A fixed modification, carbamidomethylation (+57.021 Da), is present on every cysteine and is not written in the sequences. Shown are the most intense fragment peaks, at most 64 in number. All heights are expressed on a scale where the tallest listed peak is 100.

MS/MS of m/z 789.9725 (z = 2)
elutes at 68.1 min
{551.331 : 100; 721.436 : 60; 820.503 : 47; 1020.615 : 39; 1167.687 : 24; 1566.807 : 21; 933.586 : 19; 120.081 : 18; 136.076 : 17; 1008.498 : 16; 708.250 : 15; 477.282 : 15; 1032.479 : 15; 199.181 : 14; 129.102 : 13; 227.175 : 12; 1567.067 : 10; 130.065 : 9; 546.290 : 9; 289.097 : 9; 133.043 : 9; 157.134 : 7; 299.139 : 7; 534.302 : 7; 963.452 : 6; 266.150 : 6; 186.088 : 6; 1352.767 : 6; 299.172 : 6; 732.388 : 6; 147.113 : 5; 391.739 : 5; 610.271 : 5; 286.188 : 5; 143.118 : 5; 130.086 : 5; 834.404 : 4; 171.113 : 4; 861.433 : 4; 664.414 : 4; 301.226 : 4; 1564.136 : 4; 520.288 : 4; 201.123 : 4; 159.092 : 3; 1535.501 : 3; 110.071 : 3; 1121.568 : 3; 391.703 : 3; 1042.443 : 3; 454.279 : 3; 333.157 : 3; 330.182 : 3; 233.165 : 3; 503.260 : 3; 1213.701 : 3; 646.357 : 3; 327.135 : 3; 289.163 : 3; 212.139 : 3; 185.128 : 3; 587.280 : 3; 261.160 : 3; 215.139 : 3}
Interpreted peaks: 286.188 y(2), 454.279 y(4), 551.331 y(5), 664.414 y(6), 721.436 y(7), 820.503 y(8), 933.586 y(9), 1020.615 y(10), 1167.687 y(11), 1352.767 y(13), 227.175 b(2), 646.357 b(6), 534.302 y(5)-NH3, 199.181 a(2), 143.118 int LG-CO, 171.113 int LG, 186.088 int GQ, 201.123 int SL, 266.150 int PPA, 299.172 int LGQ, 333.157 int GQF, 120.081 F immonium
Call: LLGQFSLVGIPPAPR[Methyl]
Posterior probability: 0.90
PTMs: methylation on R15
Precursor mass error: +0.7 ppm
Matched intensity: 59%
Bonds covered: 10 of 14
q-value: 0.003
Protein match: Putative heat shock protein 70 (Hsp70) (A0A3Q0KK62)
Location: 476-490
Precursor neutral mass: 1577.930 Da

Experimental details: Sample: Schistosoma mansoni. The study maps the proteins of the esophagus and gut of adult Schistosoma mansoni to find vaccine candidates targeted by protective immunity. Dissected esophageal fragments and male heads were compared by shotgun proteomics with the posterior third of the male body, used as a reference proteome for relative quantification. Sample details: material: esophageal fragment; time: adult, 45 days after mouse infection. Enzyme: trypsin.